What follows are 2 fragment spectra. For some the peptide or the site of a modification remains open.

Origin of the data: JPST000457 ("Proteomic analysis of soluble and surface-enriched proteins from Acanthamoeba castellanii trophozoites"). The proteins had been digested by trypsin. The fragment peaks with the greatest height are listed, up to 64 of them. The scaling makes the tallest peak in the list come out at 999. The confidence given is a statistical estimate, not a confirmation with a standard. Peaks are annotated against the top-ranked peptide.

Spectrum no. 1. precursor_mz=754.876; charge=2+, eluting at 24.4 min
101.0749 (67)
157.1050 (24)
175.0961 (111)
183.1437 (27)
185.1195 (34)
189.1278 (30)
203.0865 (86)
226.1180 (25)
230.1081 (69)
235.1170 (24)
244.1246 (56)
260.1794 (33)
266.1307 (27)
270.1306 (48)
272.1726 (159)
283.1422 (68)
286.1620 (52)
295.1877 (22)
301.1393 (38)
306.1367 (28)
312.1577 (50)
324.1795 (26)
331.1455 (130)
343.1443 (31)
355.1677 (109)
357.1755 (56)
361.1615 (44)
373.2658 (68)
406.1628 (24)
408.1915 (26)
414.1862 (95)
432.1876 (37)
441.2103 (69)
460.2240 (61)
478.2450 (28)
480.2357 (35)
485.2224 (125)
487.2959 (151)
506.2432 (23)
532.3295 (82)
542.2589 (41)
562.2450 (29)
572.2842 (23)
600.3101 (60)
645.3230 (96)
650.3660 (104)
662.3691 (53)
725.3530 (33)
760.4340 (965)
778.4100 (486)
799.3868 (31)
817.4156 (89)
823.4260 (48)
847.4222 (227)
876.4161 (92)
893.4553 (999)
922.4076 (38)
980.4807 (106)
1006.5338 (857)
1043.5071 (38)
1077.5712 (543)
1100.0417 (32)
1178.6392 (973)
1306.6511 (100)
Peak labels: none made
ID: not identified

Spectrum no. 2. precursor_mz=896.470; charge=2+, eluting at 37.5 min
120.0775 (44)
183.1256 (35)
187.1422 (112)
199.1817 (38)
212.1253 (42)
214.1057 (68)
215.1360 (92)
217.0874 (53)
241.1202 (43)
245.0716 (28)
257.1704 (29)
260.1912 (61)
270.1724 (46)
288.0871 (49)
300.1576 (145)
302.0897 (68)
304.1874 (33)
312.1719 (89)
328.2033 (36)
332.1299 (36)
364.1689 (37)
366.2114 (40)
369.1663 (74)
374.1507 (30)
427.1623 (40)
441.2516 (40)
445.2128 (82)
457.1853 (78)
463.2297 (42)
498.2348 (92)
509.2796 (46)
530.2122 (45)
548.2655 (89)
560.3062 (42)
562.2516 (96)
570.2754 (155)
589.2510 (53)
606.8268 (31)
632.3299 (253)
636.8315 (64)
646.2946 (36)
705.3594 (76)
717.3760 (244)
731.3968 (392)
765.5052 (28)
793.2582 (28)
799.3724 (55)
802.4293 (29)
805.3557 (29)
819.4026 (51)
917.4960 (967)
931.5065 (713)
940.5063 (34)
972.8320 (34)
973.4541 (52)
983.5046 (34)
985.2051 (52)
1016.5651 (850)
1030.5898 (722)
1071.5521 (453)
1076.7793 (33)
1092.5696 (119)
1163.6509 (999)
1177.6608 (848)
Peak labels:
| m/z | ion |
|---|---|
| 632.33 | y5 |
| 731.40 | y6 |
| 931.51 | y8 |
| 1030.59 | y9 |
| 1177.66 | y10 |
| 215.14 | b2 |
| 300.16 | y2-H2O |
| 187.14 | a2 |
| 120.08 | imm. F |
ID: ITDDGLFVTVVNSIE[Methyl]R
Estimated confidence: 35%
Other possibilities: another sequence or form - 65%